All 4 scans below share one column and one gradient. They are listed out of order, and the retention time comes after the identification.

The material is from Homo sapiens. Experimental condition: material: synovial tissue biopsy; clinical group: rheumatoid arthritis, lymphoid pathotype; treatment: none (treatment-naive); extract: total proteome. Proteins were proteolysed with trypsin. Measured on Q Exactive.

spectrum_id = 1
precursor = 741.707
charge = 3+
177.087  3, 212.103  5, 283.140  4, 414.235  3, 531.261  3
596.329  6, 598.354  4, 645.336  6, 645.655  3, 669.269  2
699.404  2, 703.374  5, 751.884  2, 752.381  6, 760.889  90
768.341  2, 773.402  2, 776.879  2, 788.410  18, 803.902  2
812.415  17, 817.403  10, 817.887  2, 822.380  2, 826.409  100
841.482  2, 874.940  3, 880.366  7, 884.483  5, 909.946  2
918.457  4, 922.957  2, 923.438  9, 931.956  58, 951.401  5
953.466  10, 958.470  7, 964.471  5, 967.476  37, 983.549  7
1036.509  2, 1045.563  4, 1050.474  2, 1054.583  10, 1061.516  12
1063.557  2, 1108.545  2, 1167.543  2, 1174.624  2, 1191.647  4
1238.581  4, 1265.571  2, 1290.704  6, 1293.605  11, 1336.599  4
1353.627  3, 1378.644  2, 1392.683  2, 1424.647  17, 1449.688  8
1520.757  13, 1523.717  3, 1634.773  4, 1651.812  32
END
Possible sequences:
* KVADALTNAVAHVDDMPNALSA | 99%
Annotation:
177.087,y2
212.103,int. PN
283.140,int. PNA
414.235,b4
596.329,b12^2+
598.354,b6
699.404,b7
703.374,b14^2+
751.884,b15-18^2+
752.381,b15-17^2+
760.889,b15^2+
817.403,b16-18^2+
826.409,b16^2+
874.940,b17^2+
884.483,b9
922.957,b18-18^2+
923.438,b18-17^2+
931.956,b18^2+
958.470,b19-18^2+
967.476,b19^2+
983.549,b10
1054.583,b11
1174.624,b12-17
1191.647,b12
1520.757,b15
1634.773,b16-17
1651.812,b16
RT: 100.7 min

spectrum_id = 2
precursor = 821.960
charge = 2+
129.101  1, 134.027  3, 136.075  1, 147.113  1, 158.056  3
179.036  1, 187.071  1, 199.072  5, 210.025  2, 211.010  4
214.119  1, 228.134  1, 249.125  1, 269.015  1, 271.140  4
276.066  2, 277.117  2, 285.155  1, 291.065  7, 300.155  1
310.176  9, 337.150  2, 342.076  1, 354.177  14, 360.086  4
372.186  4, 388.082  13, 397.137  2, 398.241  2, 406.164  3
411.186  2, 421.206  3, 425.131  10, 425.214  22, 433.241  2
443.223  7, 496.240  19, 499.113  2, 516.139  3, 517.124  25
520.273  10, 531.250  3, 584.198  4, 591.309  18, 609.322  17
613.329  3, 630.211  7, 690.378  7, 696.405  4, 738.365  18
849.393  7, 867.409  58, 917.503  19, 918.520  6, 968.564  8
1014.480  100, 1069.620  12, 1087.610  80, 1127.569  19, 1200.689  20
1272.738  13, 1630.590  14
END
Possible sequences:
* [+43.0058]-NLTALGLNLVASGGTAK | 90%
Annotation:
129.101,y1-18
147.113,y1
158.056,b1
271.140,b2
285.155,int. GLN
354.177,b3-18
372.186,b3
398.241,int. LGLN
425.214,b4-18
433.241,y5
443.223,b4
520.273,y6
591.309,y7
613.329,b6
690.378,y8
917.503,y10
1087.610,y12
1200.689,y13
RT: 126.7 min

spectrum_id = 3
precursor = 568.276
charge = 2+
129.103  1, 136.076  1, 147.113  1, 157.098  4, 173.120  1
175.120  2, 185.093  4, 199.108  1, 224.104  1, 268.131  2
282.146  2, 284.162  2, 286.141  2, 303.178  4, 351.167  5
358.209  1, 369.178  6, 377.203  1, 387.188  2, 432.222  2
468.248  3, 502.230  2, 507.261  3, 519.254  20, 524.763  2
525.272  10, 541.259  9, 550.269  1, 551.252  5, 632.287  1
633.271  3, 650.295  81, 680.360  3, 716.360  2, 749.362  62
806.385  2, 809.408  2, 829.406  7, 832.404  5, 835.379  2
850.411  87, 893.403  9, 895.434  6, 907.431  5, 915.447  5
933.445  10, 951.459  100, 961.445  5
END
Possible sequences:
* SPTTVMSEGAR | 99%
Annotation:
157.098,a2
175.120,y1
185.093,b2
199.108,int. PT
268.131,b3-18
286.141,b3
303.178,y3
369.178,b4-18
387.188,b4
432.222,y4
468.248,b5-18
502.230,y5-17
519.254,y5
524.763,y10^2+
632.287,y6-18
633.271,y6-17
650.295,y6
749.362,y7
832.404,y8-18
850.411,y8
933.445,y9-18
951.459,y9
RT: 42.6 min

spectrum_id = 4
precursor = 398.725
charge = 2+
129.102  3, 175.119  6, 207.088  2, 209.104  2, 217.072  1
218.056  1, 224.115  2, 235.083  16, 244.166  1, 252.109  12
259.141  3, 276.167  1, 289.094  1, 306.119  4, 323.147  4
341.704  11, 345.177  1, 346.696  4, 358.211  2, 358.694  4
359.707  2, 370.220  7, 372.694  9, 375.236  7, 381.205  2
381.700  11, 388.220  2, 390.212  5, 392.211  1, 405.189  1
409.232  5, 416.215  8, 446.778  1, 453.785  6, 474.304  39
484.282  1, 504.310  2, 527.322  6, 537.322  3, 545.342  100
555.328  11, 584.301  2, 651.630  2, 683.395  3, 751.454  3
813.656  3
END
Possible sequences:
* NHAVVTR | 99%
Annotation:
175.119,y1
209.104,int. HA
224.115,a2
235.083,b2-17
252.109,b2
259.141,y2-17
276.167,y2
306.119,b3-17
323.147,b3
341.704,y6^2+
358.211,y3-17
375.236,y3
390.212,precursor-17^2+
405.189,b4-17
474.304,y4
545.342,y5
RT: 19.3 min